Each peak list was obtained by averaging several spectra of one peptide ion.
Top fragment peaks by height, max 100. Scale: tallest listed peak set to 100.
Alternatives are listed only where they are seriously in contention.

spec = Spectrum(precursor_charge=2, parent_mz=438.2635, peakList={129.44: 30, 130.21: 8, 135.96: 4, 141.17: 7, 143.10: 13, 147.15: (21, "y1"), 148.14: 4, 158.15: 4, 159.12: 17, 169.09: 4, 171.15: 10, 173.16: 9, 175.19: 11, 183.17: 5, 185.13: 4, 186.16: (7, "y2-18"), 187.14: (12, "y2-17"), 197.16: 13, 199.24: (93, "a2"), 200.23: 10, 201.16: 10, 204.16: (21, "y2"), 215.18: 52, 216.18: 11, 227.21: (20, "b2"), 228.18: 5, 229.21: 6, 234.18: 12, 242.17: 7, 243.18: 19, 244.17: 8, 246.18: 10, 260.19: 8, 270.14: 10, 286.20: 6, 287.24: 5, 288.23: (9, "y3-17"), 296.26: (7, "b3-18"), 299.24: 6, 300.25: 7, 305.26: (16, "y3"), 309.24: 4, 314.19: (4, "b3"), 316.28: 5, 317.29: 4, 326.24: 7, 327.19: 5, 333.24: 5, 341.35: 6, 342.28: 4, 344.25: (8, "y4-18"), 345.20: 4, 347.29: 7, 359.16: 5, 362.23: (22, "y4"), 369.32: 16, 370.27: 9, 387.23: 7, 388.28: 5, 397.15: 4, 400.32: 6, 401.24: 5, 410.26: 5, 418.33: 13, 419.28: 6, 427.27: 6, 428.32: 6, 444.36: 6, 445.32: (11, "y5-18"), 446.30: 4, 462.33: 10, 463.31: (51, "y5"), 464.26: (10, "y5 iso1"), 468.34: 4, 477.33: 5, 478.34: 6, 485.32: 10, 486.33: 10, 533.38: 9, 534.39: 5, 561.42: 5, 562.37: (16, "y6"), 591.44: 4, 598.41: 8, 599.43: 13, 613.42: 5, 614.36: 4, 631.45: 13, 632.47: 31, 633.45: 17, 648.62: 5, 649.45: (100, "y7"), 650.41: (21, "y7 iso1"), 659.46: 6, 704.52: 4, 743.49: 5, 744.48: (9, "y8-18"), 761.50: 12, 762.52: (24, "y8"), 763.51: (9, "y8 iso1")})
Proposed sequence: LLSVTGTGK
Estimated confidence: 99%
Theoretical neutral mass: 874.5124 Da
Matched intensity: 42%
Backbone bonds with an ion: 8 of 8

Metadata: Species: Zea mays. Fragmentation by HCD. Fragments were measured at unit resolution, so match them within 0.5 m/z.